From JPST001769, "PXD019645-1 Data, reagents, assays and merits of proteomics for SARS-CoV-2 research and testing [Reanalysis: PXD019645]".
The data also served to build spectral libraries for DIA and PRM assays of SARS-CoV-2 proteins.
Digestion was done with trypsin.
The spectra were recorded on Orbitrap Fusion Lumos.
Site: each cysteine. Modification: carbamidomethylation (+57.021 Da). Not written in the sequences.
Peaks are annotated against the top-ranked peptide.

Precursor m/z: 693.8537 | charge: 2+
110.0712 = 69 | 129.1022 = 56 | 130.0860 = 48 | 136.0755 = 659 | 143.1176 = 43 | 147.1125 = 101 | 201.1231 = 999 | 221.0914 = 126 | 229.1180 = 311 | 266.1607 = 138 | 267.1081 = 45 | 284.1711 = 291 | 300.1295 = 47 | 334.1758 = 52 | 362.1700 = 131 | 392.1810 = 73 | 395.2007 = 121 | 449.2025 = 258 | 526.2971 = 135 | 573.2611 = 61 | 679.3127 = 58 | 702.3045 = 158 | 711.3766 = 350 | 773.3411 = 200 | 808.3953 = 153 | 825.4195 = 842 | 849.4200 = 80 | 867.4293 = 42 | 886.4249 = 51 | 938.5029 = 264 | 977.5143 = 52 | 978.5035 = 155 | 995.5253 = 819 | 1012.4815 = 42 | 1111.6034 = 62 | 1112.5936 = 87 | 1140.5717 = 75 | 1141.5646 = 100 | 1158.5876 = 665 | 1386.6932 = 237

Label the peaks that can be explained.
147.1125 = y1; 284.1711 = y2; 526.2971 = y4; 711.3766 = y6; 825.4195 = y7; 938.5029 = y8; 995.5253 = y9; 1158.5876 = y10; 229.1180 = b2; 392.1810 = b3; 449.2025 = b4; 129.1022 = y1-H2O; 130.0860 = y1-NH3; 266.1607 = y2-H2O; 395.2007 = y3-H2O; 808.3953 = y7-NH3; 977.5143 = y9-H2O; 978.5035 = y9-NH3; 1140.5717 = y10-H2O; 1141.5646 = y10-NH3; 201.1231 = a2; 1386.6932 = prec; 221.0914 = internal YG; 267.1081 = internal EH; 300.1295 = internal NGQ; 334.1758 = internal IYG; 110.0712 = Imm-H; 136.0755 = Imm-Y

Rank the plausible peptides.
DIYGLNGQIEHK - 99%

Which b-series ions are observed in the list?
b2, b3 and b4.

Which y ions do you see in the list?
y1, y2, y4, y6, y7, y8, y9 and y10.

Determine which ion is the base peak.
It is a2 at m/z 201.1231: the first 2 residues (DI), charge 1+, minus CO.